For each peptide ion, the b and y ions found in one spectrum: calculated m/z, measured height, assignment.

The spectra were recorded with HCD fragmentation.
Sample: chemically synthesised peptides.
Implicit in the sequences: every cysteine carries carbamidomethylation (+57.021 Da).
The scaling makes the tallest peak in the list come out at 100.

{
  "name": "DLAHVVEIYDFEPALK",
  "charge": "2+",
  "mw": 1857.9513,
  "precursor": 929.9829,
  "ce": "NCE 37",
  "peak_mz": [147.113, 229.118, 260.197, 300.155, 331.234, 428.287, 437.214, 520.774, 536.283, 557.329, 635.351, 704.398, 764.394, 819.425, 877.478, 982.488, 1040.541, 1095.572, 1155.568, 1224.615, 1302.636, 1323.683, 1422.751, 1431.679],
  "abundance": [16, 19, 30, 3, 10, 100, 88, 1, 50, 6, 19, 8, 25, 5, 14, 5, 3, 3, 9, 3, 2, 6, 2, 3],
  "assignment": ["y1", "b2", "y2", "b3", "y3", "y4", "b4", "b9++", "b5", "y5", "b6", "y6", "b7", "y7", "b8", "y8", "b9", "y9", "b10", "y10", "b11", "y11", "y12", "b12"]
}

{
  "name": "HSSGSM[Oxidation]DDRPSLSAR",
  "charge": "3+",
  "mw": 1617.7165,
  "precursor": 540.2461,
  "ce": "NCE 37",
  "peak_mz": [175.119, 225.098, 246.156, 315.682, 333.188, 369.152, 393.733, 446.272, 451.246, 456.184, 508.760, 533.304, 630.357, 697.820, 718.246, 741.336],
  "abundance": [25, 40, 4, 4, 5, 1, 63, 4, 100, 1, 6, 6, 44, 15, 2, 23],
  "assignment": ["y1", "b2", "y2", "y6++", "y3", "b4", "y7++", "y4", "y8++", "b5", "y9++", "y5", "y6", "y13++", "b7", "y14++"]
}

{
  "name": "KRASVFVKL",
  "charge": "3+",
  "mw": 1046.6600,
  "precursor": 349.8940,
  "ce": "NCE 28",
  "peak_mz": [132.102, 222.140, 253.670, 260.197, 271.674, 285.203, 345.208, 359.265, 394.742, 443.272, 460.290, 506.334, 542.341, 605.402, 689.409, 788.478],
  "abundance": [56, 6, 22, 100, 4, 4, 11, 36, 5, 14, 4, 39, 23, 4, 54, 31],
  "assignment": ["y1", "b4++", "y4++", "y2", "b5++", "b2", "b6++", "y3", "b7++", "b4", "y8++", "y4", "b5", "y5", "b6", "b7"]
}

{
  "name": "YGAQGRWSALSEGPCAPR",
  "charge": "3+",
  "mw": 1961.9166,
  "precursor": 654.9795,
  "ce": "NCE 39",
  "peak_mz": [172.108, 175.119, 221.092, 272.172, 292.129, 300.650, 329.160, 343.209, 503.239, 600.292, 633.310, 657.314, 772.375, 786.356, 819.390, 836.405, 871.923, 873.388, 900.434, 906.422, 977.459, 986.472, 1057.510, 1090.543, 1144.542, 1177.575, 1330.621],
  "abundance": [3, 26, 40, 28, 8, 23, 3, 22, 30, 46, 12, 100, 12, 33, 4, 12, 17, 61, 37, 9, 25, 13, 7, 7, 10, 4, 5],
  "assignment": ["y3++", "y1", "b2", "y2", "b3", "y5++", "y6++", "y3", "y4", "y5", "b6", "y6", "y14++", "y7", "b7", "y15++", "y16++", "y8", "y17++", "b8", "b9", "y9", "y10", "b10", "y11", "b11", "y12"]
}

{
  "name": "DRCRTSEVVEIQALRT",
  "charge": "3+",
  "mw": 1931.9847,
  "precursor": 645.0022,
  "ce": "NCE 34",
  "peak_mz": [120.066, 272.135, 276.167, 294.637, 345.161, 351.219, 388.677, 389.251, 453.198, 460.288, 502.733, 552.267, 588.346, 616.788, 673.330, 701.430, 737.359, 751.420, 772.878, 829.420, 830.473, 929.541, 1028.610, 1244.684],
  "abundance": [20, 7, 12, 21, 8, 5, 7, 9, 70, 32, 26, 24, 61, 100, 39, 53, 50, 3, 32, 13, 52, 30, 15, 4],
  "assignment": ["y1", "b2", "y2", "b4++", "b5++", "y6++", "b6++", "y3", "b7++", "y4", "b8++", "b9++", "y5", "b10++", "b11++", "y6", "b12++", "y13++", "b13++", "b14++", "y7", "y8", "y9", "y11"]
}

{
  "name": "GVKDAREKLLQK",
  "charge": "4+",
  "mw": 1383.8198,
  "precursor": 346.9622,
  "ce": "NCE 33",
  "peak_mz": [147.113, 157.097, 194.631, 275.171, 285.192, 314.182, 329.210, 367.552, 378.704, 388.255, 400.219, 410.251, 442.751, 493.311, 499.293, 501.340, 550.825, 627.357, 884.495],
  "abundance": [100, 34, 6, 43, 5, 6, 45, 6, 8, 68, 88, 10, 13, 30, 14, 20, 72, 4, 7],
  "assignment": ["y1", "b2", "y3++", "y2", "b3", "b6++", "y8+++", "y9+++", "b7++", "y3", "b4", "y10+++", "b8++", "y8++", "b9++", "y4", "y9++", "b6", "b8"]
}

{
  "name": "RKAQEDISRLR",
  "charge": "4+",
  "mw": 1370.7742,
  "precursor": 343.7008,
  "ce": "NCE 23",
  "peak_mz": [144.605, 175.119, 178.624, 222.656, 266.172, 285.203, 288.203, 307.174, 322.714, 356.240, 362.200, 364.688, 380.227, 399.895, 405.898, 421.230, 444.749, 484.299, 508.778, 544.296, 608.344],
  "abundance": [1, 11, 3, 2, 8, 9, 5, 3, 88, 7, 14, 44, 44, 5, 5, 2, 100, 4, 16, 9, 5],
  "assignment": ["y2++", "y1", "b3++", "y3++", "y4++", "b2", "y2", "b5++", "y5++", "b3", "b9+++", "b6++", "y6++", "b10+++", "y10+++", "b7++", "y7++", "b4", "y8++", "y9++", "y10++"]
}

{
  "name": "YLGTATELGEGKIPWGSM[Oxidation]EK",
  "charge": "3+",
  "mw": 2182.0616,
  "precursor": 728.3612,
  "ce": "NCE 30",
  "peak_mz": [147.113, 212.099, 276.155, 277.155, 284.126, 334.176, 423.191, 425.692, 435.224, 567.244, 667.824, 724.366, 753.324, 788.887, 839.411, 849.435, 850.376, 874.930, 925.454, 953.964, 954.464, 963.460, 1010.506, 1035.499, 1091.555, 1092.521, 1148.577, 1334.641],
  "abundance": [11, 6, 3, 48, 2, 9, 3, 14, 3, 11, 11, 8, 5, 6, 18, 4, 88, 12, 9, 100, 96, 12, 11, 6, 4, 4, 9, 13],
  "assignment": ["y1", "y3++", "y2", "b2", "y5++", "b3", "y3", "y7++", "b4", "y5", "y12++", "y13++", "y6", "y14++", "y15++", "b8", "y7", "y16++", "y17++", "y18++", "b18++", "y8", "y19++", "b10", "y9", "b11", "y10", "y12"]
}

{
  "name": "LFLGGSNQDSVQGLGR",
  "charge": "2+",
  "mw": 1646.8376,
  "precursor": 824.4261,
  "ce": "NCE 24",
  "peak_mz": [175.119, 232.140, 261.160, 345.224, 374.244, 402.246, 431.265, 488.287, 530.305, 609.297, 629.373, 637.808, 689.362, 694.350, 716.405, 767.884, 817.420, 831.432, 932.447, 959.490, 1073.533, 1118.548, 1160.565, 1217.587, 1274.608, 1387.692],
  "abundance": [11, 67, 100, 11, 18, 58, 12, 7, 41, 6, 9, 20, 6, 84, 21, 29, 10, 39, 5, 18, 22, 5, 19, 28, 64, 22],
  "assignment": ["y1", "y2", "b2", "y3", "b3", "y4", "b4", "b5", "y5", "y12++", "y6", "y13++", "b7", "y14++", "y7", "y15++", "b8", "y8", "b9", "y9", "y10", "b11", "y11", "y12", "y13", "y14"]
}

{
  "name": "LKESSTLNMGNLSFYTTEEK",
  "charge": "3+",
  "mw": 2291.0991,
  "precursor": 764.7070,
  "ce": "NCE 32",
  "peak_mz": [147.113, 203.103, 242.186, 276.155, 371.229, 405.198, 437.237, 458.261, 506.246, 545.293, 588.290, 607.293, 644.832, 646.341, 759.425, 770.357, 873.468, 917.425, 944.461, 1004.457, 1061.530, 1117.541, 1175.573, 1231.584, 1288.606],
  "abundance": [16, 3, 14, 16, 7, 11, 3, 4, 29, 5, 6, 41, 9, 11, 13, 62, 30, 59, 4, 100, 7, 18, 21, 13, 20],
  "assignment": ["y1", "y3++", "b2", "y2", "b3", "y3", "b8++", "b4", "y4", "b5", "b11++", "y5", "b12++", "b6", "b7", "y6", "b8", "y7", "b17++", "y8", "b10", "y9", "b11", "y10", "y11"]
}

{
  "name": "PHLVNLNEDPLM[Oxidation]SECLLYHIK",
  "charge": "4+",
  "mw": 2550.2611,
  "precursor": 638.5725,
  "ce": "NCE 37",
  "peak_mz": [147.113, 235.119, 260.197, 281.161, 337.703, 348.203, 397.256, 447.271, 560.319, 561.314, 655.318, 673.403, 674.398, 711.860, 760.386, 786.487, 788.441, 946.518, 1032.511, 1075.560, 1162.593, 1309.628],
  "abundance": [17, 100, 20, 6, 3, 31, 35, 23, 39, 63, 9, 23, 35, 4, 18, 10, 8, 14, 4, 7, 25, 10],
  "assignment": ["y1", "b2", "y2", "b5++", "b6++", "b3", "y3", "b4", "y4", "b5", "y10++", "y5", "b6", "y11++", "y12++", "y6", "b7", "y7", "b9", "y8", "y9", "y10"]
}

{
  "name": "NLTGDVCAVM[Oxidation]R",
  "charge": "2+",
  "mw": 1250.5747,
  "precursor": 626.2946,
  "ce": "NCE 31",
  "peak_mz": [175.119, 228.134, 322.154, 326.649, 329.182, 376.183, 421.223, 492.260, 501.230, 512.731, 652.291, 751.359, 866.386, 923.407, 1024.455],
  "abundance": [11, 51, 9, 1, 15, 2, 9, 19, 3, 6, 48, 33, 15, 61, 100],
  "assignment": ["y1", "b2", "y2", "y5++", "b3", "y6++", "y3", "y4", "b5", "y9++", "y5", "y6", "y7", "y8", "y9"]
}

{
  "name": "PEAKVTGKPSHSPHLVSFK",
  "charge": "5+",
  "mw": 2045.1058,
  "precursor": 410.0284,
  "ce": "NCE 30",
  "peak_mz": [147.113, 213.621, 227.103, 240.644, 263.155, 294.181, 297.186, 298.140, 351.194, 365.716, 378.208, 381.213, 406.237, 407.219, 412.556, 414.242, 426.235, 439.570, 455.254, 457.758, 474.261, 480.282, 485.256, 498.280, 507.944, 522.951, 526.288, 540.967, 569.804, 584.985, 593.366, 610.325, 618.330, 658.852, 683.372, 727.381, 730.425, 811.467, 827.477, 914.509],
  "abundance": [100, 4, 43, 3, 10, 32, 8, 28, 5, 14, 5, 71, 18, 12, 21, 17, 18, 8, 8, 9, 5, 66, 60, 20, 23, 8, 15, 7, 13, 6, 28, 16, 37, 8, 7, 13, 8, 7, 17, 8],
  "assignment": ["y1", "b4++", "b2", "y4++", "b5++", "y2", "y5++", "b3", "y9+++", "y6++", "b11+++", "y3", "b8++", "b12+++", "y11+++", "y7++", "b4", "b13+++", "y12+++", "y8++", "y13+++", "y4", "b14+++", "b10++", "y14+++", "b15+++", "y9++", "y15+++", "y10++", "b17+++", "y5", "b12++", "y11++", "b13++", "b7", "b14++", "y6", "b8", "y7", "y8"]
}

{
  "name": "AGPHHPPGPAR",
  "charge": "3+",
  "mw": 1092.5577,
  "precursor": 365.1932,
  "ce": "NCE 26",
  "peak_mz": [175.119, 249.145, 297.672, 343.209, 366.201, 434.730, 483.257, 497.283, 500.236, 594.336, 731.395],
  "abundance": [10, 17, 100, 9, 10, 12, 10, 50, 16, 31, 9],
  "assignment": ["y1", "y5++", "y6++", "y3", "y7++", "y8++", "y9++", "y5", "b5", "y6", "y7"]
}